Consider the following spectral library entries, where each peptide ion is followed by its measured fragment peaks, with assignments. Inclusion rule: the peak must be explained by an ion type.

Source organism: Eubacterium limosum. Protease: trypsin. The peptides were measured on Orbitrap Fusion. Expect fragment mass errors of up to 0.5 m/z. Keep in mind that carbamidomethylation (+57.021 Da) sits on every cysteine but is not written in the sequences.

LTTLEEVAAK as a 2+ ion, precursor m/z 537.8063
187.26 7 a2 / 215.14 21 b2 / 218.13 10 y2
289.19 9 y3 / 298.15 7 b3-18 / 411.20 11 b4-18
421.71 29 y8-18^2 / 430.98 20 y8^2 / 529.00 100 prec-18^2
646.50 36 y6 / 759.47 10 y7 / 760.62 6 y7 iso1
860.49 79 y8 / 861.57 38 y8 iso1
Confidence: 99%

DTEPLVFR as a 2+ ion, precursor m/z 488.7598
199.07 19 b2-18 / 217.08 10 b2 / 316.31 23 y5^2
322.16 28 y2 / 328.04 43 b3-18 / 346.12 18 b3
380.67 15 y6^2 / 421.21 10 y3 / 425.24 6 b4-18
479.54 100 prec-18^2 / 631.40 93 y5 / 632.36 30 y5 iso1
655.39 18 b6 / 760.42 26 y6 / 761.48 13 y6 iso1
Confidence: 99%